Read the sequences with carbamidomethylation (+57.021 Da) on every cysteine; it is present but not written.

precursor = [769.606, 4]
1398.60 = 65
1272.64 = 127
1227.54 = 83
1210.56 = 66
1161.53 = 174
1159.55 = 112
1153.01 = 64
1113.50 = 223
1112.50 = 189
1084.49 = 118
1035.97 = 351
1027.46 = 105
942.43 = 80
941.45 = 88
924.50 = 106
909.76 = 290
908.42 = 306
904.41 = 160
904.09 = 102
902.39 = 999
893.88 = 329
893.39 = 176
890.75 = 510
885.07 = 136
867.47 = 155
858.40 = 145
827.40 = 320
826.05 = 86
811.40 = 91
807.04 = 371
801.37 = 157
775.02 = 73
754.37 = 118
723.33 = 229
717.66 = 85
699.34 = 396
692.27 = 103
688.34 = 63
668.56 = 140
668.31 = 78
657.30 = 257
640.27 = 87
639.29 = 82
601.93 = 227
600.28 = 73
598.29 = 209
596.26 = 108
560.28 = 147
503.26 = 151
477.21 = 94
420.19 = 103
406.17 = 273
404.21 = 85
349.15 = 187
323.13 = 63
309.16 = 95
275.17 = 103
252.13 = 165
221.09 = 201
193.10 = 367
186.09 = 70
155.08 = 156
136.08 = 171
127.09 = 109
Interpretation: GYQGPPGPPGPPGIPGNHGNN[Deamidated]GNNGATGHEGAK, more likely than not; alternatively GYQGPPGPPGPPGIPGNHGNNGNN[Deamidated]GATGHEGAK, less likely
These differ only in where the modification sits.
Observed mass: 3074.395 Da
Ion assignments for the leading candidate: 275.17 is y3, 404.21 is y4, 598.29 is y6, 699.34 is y7, 827.40 is y9, 941.45 is y10, 1112.50 is y12, 1227.54 is y13, 1398.60 is y15, 902.39 is y19(2+), 601.93 is y19(3+), 1035.97 is y22(2+), 1084.49 is y23(2+), 723.33 is y23(3+), 1161.53 is y25(2+), 807.04 is y26(3+), 826.05 is y27(3+), 858.40 is y28(3+), 890.75 is y29(3+), 909.76 is y30(3+), 221.09 is b2, 349.15 is b3, 406.17 is b4, 600.28 is b6, 657.30 is b7, 908.42 is b10, 1159.55 is b13, 1272.64 is b14, 893.39 is y19-H2O(2+), 893.88 is y19-NH3(2+), 1027.46 is y22-NH3(2+), 1153.01 is y25-NH3(2+), 639.29 is b7-H2O, 640.27 is b7-NH3, 193.10 is a2, 127.09 is GP-CO internal, 155.08 is GP internal, 186.09 is QG internal, 252.13 is GPP internal, 309.16 is GPPG internal, 136.08 is immonium Y, 1113.50 is y12 isotope

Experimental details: Taxonomy: Homo sapiens. The enzyme used for digestion was trypsin. Peptides were fragmented with HCD.